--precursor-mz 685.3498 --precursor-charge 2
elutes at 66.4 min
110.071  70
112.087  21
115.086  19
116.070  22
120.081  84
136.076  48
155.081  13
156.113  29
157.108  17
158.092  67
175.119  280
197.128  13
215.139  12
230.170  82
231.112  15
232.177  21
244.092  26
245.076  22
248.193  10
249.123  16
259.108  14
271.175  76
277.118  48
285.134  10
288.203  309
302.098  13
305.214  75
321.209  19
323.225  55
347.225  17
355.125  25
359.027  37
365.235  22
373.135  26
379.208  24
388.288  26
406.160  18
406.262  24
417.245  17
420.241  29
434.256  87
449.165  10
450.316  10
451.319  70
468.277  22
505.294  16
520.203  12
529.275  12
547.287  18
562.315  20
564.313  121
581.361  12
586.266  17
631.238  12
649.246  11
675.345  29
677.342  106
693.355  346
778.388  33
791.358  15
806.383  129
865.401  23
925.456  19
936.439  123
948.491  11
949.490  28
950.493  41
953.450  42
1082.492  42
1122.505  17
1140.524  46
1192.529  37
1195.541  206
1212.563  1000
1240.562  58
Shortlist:
1. [TMTpro]-EAGDEFELR (prob. 99%)
Modifications: a TMTpro tag on the N-terminus
Chemical formula: C53[13C]7H93N13[15N]2O21
Calculated monoisotopic mass: 1368.6846 Da
Mass error: +0.3 ppm
Intensity explained: 51%
Backbone bonds with an ion: 8 of 8
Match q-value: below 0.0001
Order not fixed by the main ion series: none
Peak labels: 175.119 [y1], 288.203 [y2], 417.245 [y3], 564.313 [y4], 693.355 [y5], 865.401 [y7], 936.439 [y8], 434.256 [b1], 505.294 [b2], 562.315 [b3], 677.342 [b4], 806.383 [b5], 953.450 [b6], 1082.492 [b7], 157.108 [y1-18], 158.092 [y1-17], 271.175 [y2-17], 547.287 [y4-17], 675.345 [y5-18], 791.358 [y6-17], 406.262 [a1], 778.388 [a5], 925.456 [a6], 244.092 [AGD internal], 245.076 [DE internal], 249.123 [EF-28 internal], 259.108 [EF-18 internal], 277.118 [EF internal], 302.098 [GDE internal], 373.135 [AGDE internal], 406.160 [EFE internal], 449.165 [GDEF internal], 112.087 [imm. R-17], 120.081 [imm. F], 305.214 [whole tag]

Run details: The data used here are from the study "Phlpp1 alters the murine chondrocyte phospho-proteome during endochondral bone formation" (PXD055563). Species: Mus musculus. Cell lysis in SDS/TEAB, S-trap trypsin digestion, TMTpro labelling, basic pH fractionation into 12 concatenated fractions; part analysed as total proteome, rest Fe-NTA phosphopeptide enriched; nanoLC C18 120 min gradient, Orbitrap Eclipse DDA. The digesting enzyme was trypsin.